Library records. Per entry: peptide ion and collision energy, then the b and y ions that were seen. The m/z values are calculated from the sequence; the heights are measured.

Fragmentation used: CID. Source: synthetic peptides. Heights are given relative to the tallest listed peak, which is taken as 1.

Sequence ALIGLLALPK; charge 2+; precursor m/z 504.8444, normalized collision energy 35
185.128	0.300 (b2+)
244.166	0.317 (y2+)
298.213	0.533 (b3+)
355.234	0.033 (b4+)
357.250	0.283 (y3+)
412.784	0.517 (y8++)
428.287	0.150 (y4+)
468.318	0.117 (b5+)
469.326	0.033 (y9++)
541.371	0.167 (y5+)
581.402	0.083 (b6+)
652.439	0.317 (b7+)
711.476	0.817 (y7+)
765.523	0.433 (b8+)
824.560	1.000 (y8+)
862.576	0.017 (b9+)

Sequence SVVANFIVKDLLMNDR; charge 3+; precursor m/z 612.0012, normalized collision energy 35
187.108	0.030 (b2+)
286.176	0.020 (b3+)
324.660	0.020 (y5++)
404.189	0.060 (y3+)
502.763	0.030 (y8++)
535.229	0.210 (y4+)
537.303	0.050 (b10++)
552.298	0.020 (y9++)
593.845	0.180 (b11++)
648.313	0.150 (y5+)
650.387	0.150 (b12++)
682.374	0.020 (y11++)
715.907	0.040 (b13++)
739.395	0.060 (y12++)
761.397	0.010 (y6+)
774.914	0.180 (y13++)
824.448	1.000 (y14++)
876.424	0.010 (y7+)
1073.599	0.040 (b10+)
1186.683	0.030 (b11+)

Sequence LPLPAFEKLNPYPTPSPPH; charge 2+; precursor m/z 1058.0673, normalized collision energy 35
350.182	0.170 (y3+)
437.214	0.010 (y4+)
534.267	0.120 (y5+)
610.856	0.010 (b11++)
635.315	0.020 (y6+)
639.386	0.030 (b6+)
732.367	0.300 (y7+)
738.878	0.010 (y13++)
768.429	0.060 (b7+)
812.412	0.040 (y14++)
847.930	0.020 (y15++)
895.431	0.100 (y8+)
896.524	1.000 (b8+)
932.006	0.020 (b17++)
952.999	0.220 (y17++)
980.533	0.040 (b18++)
992.484	0.610 (y9+)
1001.525	0.140 (y18++)
1009.608	0.200 (b9+)
1106.526	0.260 (y10+)
1123.651	0.380 (b10+)
1219.611	0.150 (y11+)
1220.704	0.110 (b11+)
1347.706	0.150 (y12+)
1383.767	0.320 (b12+)
1476.748	0.090 (y13+)
1480.820	0.020 (b13+)
1581.868	0.130 (b14+)
1623.817	0.060 (y14+)
1694.854	0.020 (y15+)
1765.952	0.180 (b16+)
1791.906	0.120 (y16+)
1904.990	0.030 (y17+)

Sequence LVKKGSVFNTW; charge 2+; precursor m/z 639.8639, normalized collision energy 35
205.097	0.115 (y1+)
213.160	0.135 (b2+)
306.145	0.396 (y2+)
307.205	0.042 (b6++)
341.255	0.042 (b3+)
356.739	0.042 (b7++)
420.188	0.062 (y3+)
430.274	0.021 (b8++)
469.350	0.115 (b4+)
487.295	0.115 (b9++)
526.371	0.094 (b5+)
533.788	1.000 (y9++)
537.819	0.583 (b10++)
567.256	0.156 (y4+)
583.322	0.302 (y10++)
613.403	0.229 (b6+)
666.325	0.062 (y5+)
712.472	0.458 (b7+)
753.357	0.010 (y6+)
810.378	0.083 (y7+)
859.540	0.458 (b8+)
938.473	0.417 (y8+)
973.583	0.542 (b9+)
1066.568	0.458 (y9+)
1074.631	0.188 (b10+)

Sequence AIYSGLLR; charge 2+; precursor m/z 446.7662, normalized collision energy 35
175.119	0.060 (y1+)
185.128	0.260 (b2+)
288.203	0.040 (y2+)
348.192	0.090 (b3+)
354.706	0.210 (y6++)
401.287	0.040 (y3+)
411.248	0.030 (y7++)
435.224	0.110 (b4+)
458.309	0.160 (y4+)
492.245	0.010 (b5+)
545.341	0.210 (y5+)
605.329	0.020 (b6+)
708.404	1.000 (y6+)
718.413	0.030 (b7+)

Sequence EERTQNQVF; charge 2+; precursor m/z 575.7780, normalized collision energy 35
166.086	0.020 (y1+)
259.092	0.010 (b2+)
265.155	0.080 (y2+)
379.675	0.030 (b6++)
393.213	0.020 (y3+)
415.194	0.040 (b3+)
443.704	0.170 (b7++)
493.239	1.000 (b8++)
507.256	0.020 (y4+)
511.257	0.030 (y8++)
516.241	0.010 (b4+)
644.300	0.040 (b5+)
736.362	0.020 (y6+)
758.343	0.030 (b6+)
886.401	0.120 (b7+)
892.464	0.020 (y7+)
985.470	0.050 (b8+)

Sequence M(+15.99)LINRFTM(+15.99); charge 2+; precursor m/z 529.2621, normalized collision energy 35
166.053	0.150 (y1+)
261.127	0.300 (b2+)
267.101	0.250 (y2+)
342.660	0.010 (y5++)
374.211	0.630 (b3+)
396.215	0.040 (b6++)
399.202	0.050 (y6++)
414.169	0.110 (y3+)
446.739	0.120 (b7++)
455.744	0.030 (y7++)
488.254	0.240 (b4+)
570.270	0.160 (y4+)
644.355	0.160 (b5+)
684.313	1.000 (y5+)
791.423	0.350 (b6+)
797.397	0.800 (y6+)
892.471	0.450 (b7+)
910.482	0.040 (y7+)

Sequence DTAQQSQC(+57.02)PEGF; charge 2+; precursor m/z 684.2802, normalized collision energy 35
217.082	0.020 (b2+)
223.108	0.050 (y2+)
288.119	0.040 (b3+)
352.150	0.020 (y3+)
416.178	0.140 (b4+)
449.203	0.540 (y4+)
544.236	0.600 (b5+)
609.234	1.000 (y5+)
631.268	0.220 (b6+)
737.292	0.130 (y6+)
759.327	0.780 (b7+)
824.324	0.870 (y7+)
919.357	0.550 (b8+)
952.383	0.230 (y8+)
1016.410	0.020 (b9+)
1080.442	0.080 (y9+)
1145.453	0.150 (b10+)
1202.474	0.030 (b11+)

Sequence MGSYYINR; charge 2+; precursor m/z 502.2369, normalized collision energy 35
175.119	0.041 (y1+)
189.069	0.186 (b2+)
276.101	0.196 (b3+)
289.162	0.247 (y2+)
364.690	0.010 (y5++)
402.246	0.587 (y3+)
408.206	0.113 (y6++)
436.717	0.041 (y7++)
439.165	0.165 (b4+)
565.309	1.000 (y4+)
602.228	0.186 (b5+)
715.312	0.093 (b6+)
728.373	0.485 (y5+)
815.405	0.536 (y6+)
829.355	0.031 (b7+)
872.426	0.691 (y7+)

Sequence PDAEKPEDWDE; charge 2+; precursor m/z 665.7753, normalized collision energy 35
213.087	0.060 (b2+)
263.087	0.180 (y2+)
284.124	0.110 (b3+)
413.167	0.330 (b4+)
441.696	0.020 (b8++)
449.167	0.090 (y3+)
459.696	0.020 (y7++)
524.217	0.010 (y8++)
534.735	0.170 (b9++)
541.262	0.180 (b5+)
559.735	0.060 (y9++)
564.194	0.090 (y4+)
592.249	1.000 (b10++)
617.249	0.020 (y10++)
638.314	0.060 (b6+)
693.236	0.010 (y5+)
767.357	0.150 (b7+)
790.289	0.390 (y6+)
882.384	0.260 (b8+)
918.384	0.320 (y7+)
1047.427	0.130 (y8+)
1068.463	0.410 (b9+)
1118.464	0.170 (y9+)
1183.490	0.240 (b10+)
1233.491	0.030 (y10+)

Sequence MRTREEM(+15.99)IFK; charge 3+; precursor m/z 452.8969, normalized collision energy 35
147.113	0.074 (y1+)
402.195	0.074 (b6++)
407.265	0.037 (y3+)
475.713	0.185 (b7++)
532.255	0.370 (b8++)
605.789	1.000 (b9++)

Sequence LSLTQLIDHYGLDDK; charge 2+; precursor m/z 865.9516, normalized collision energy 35
262.140	0.170 (y2+)
314.207	0.010 (b3+)
377.167	0.130 (y3+)
415.255	0.070 (b4+)
424.201	0.020 (y7++)
481.714	0.010 (y8++)
490.251	0.110 (y4+)
511.287	0.020 (b9++)
543.314	0.080 (b5+)
547.272	0.390 (y5+)
594.798	0.050 (y10++)
621.330	0.140 (b11++)
656.398	0.130 (b6+)
658.828	0.060 (y11++)
677.872	0.020 (b12++)
709.352	0.500 (y12++)
710.336	0.390 (y6+)
735.385	0.060 (b13++)
765.894	0.420 (y13++)
769.482	0.100 (b7+)
792.899	0.060 (b14++)
809.410	0.250 (y14++)
847.394	0.900 (y7+)
884.509	0.080 (b8+)
962.421	0.920 (y8+)
1021.568	0.260 (b9+)
1075.505	1.000 (y9+)
1184.631	0.320 (b10+)
1188.589	0.600 (y10+)
1241.652	0.110 (b11+)
1316.648	0.150 (y11+)
1354.737	0.240 (b12+)
1417.696	0.150 (y12+)
1469.763	0.700 (b13+)
1530.780	0.020 (y13+)
1584.790	0.220 (b14+)

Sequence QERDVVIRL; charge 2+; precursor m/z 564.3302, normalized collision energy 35
288.203	0.048 (y2+)
401.287	0.048 (y3+)
414.210	0.032 (b3+)
435.780	0.238 (y7++)
498.783	1.000 (b8++)
500.355	0.127 (y4+)
529.237	0.206 (b4+)
599.424	0.254 (y5+)
628.305	0.032 (b5+)
714.451	0.095 (y6+)
727.373	0.111 (b6+)
840.457	0.095 (b7+)